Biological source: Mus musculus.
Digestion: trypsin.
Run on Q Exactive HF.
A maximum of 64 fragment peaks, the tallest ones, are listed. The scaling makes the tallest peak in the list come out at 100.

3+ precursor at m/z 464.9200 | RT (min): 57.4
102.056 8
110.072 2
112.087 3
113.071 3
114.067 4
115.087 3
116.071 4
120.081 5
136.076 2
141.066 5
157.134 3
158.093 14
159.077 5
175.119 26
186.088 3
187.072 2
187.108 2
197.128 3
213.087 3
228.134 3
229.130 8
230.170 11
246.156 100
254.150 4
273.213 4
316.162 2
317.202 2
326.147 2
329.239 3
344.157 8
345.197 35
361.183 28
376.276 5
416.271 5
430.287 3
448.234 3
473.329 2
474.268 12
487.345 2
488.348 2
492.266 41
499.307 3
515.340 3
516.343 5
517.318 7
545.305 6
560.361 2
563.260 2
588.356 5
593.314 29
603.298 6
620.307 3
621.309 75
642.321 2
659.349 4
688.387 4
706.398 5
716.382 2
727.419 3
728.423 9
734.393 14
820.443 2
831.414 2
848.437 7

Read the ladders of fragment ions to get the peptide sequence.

Neutral precursor mass: 1391.738 Da, from m/z 464.9200 at charge 3+.

Reading from the C-terminal end, the y series starts at water plus a proton (19.018):
y1 175.119: +156.101 = R
y2 246.156: +71.037 = A
y3 361.183: +115.027 = maybe D
y4 474.268: +113.085 = L/I
y5 545.305: +71.037 = A
y6 659.349: +114.044 = N
MH+ - last y ion: 733.40 = an unresolved gap

b ions: N-terminus first, starting mass one proton (1.007):
b1 345.197: +344.190 = D with the terminal +229.16
b2 492.266: +147.069 = F
b3 621.309: +129.043 = E
b4 734.393: +113.084 = L/I
b5 848.437: +114.044 = N

Reading, N- to C-terminus: [TMT6plex]-DFELNAL<gap 115.027>AR (unresolved stretches are given as masses). L is written for L/I.

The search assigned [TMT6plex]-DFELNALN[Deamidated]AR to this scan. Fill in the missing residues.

115.027 = N[Deamidated] (calculated 115.027)
Whole peptide: calculated 1391.725 Da, measured 1391.738.

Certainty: 99%
Assignments: Imm-E (102.06), Imm-R-NH3 (112.09), Imm-F (120.08), y1-NH3+ (158.09), N[Deamidated]A-CO internal (159.08), y1+ (175.12), NA internal (186.09), N[Deamidated]A internal (187.07), LN internal (228.13), y2-NH3+ (229.13), tag ion (230.17), y2+ (246.16), a1+ (317.20), y3-NH3+ (344.16), b1+ (345.20), y3+ (361.18), y4+ (474.27), b2+ (492.27), y5+ (545.31), a3+ (593.31), b3-H2O+ (603.30), b3+ (621.31), y6-NH3+ (642.32), y6+ (659.35), a4+ (706.40), b4-H2O+ (716.38), b4+ (734.39), a5+ (820.44), b5-NH3+ (831.41), b5+ (848.44)